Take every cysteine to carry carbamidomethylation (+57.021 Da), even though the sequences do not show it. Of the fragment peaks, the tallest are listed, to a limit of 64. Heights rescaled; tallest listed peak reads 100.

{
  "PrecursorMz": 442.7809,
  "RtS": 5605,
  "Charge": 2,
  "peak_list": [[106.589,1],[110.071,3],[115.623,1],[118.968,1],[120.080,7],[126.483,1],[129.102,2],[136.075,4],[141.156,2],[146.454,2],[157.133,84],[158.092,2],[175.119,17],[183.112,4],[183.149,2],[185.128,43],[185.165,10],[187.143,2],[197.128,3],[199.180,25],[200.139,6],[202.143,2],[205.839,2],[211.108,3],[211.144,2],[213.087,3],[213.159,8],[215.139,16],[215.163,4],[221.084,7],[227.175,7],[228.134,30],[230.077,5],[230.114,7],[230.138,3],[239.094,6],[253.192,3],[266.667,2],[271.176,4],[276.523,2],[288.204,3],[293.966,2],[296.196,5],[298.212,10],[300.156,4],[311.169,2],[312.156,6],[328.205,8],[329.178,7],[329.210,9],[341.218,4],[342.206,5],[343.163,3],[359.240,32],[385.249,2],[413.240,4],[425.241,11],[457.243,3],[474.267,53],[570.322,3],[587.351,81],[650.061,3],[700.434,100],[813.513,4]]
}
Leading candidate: ALLLDALR
Chance of being right: 0.99
Elemental formula: C40H73N11O11; Calculated mass: 883.5491 Da; Matched intensity: 69%; Bond coverage: 7 of 7; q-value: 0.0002; Species: Homo sapiens; Neutral mass: 883.547 Da
Identified fragments: a2 (157.133), y1-NH3 (158.092), y1 (175.119), b2 (185.128), LL-CO internal (199.180), LL internal (227.175), y2-NH3 (271.176), y2 (288.204), b3 (298.212), LDA internal (300.156), y6-NH3++ (342.206), y3 (359.240), LLDA internal (413.240), y4-NH3 (457.243), y4 (474.267), y5-NH3 (570.322), y5 (587.351), y6 (700.434), y7 (813.513)

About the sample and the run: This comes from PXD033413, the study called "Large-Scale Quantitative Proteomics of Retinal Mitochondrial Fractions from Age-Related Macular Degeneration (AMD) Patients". The biological material was derived from Homo sapiens. Recorded for this sample: material: retinal pigment epithelium, organelle-enriched fraction; clinical group: no AMD (Minnesota Grading System stage 1). The protease here was trypsin. Tandem mass spectra were obtained on Orbitrap Fusion Lumos.